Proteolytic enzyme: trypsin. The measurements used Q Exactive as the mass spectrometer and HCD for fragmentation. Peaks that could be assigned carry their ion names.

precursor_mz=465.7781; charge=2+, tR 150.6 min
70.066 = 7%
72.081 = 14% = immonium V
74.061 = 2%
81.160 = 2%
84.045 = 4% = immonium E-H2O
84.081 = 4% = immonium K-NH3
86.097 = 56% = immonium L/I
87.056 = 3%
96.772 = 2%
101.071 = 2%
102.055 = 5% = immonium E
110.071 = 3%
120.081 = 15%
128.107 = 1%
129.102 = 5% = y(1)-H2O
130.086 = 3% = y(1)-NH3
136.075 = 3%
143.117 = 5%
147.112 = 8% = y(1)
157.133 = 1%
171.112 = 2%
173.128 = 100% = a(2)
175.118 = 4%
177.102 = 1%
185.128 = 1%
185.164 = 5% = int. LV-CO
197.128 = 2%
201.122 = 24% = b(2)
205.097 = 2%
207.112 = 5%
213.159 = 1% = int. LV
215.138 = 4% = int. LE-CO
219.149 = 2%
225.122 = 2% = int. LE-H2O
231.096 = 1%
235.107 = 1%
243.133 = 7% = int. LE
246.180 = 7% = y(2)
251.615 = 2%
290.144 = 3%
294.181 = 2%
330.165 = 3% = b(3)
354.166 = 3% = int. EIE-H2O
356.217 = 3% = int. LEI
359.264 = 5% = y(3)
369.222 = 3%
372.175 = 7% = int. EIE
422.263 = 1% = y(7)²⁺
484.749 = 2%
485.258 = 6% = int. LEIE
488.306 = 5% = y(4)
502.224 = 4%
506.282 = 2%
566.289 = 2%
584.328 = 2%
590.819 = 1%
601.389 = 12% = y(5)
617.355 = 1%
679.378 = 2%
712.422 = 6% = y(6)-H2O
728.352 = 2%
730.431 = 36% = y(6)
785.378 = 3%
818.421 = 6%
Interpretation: SLEIELVK (99%)
Elemental formula: C42H75N9O14 | Theoretical neutral mass: 929.5433 Da | Precursor mass error: -1.8 ppm | Observed mass: 929.542 Da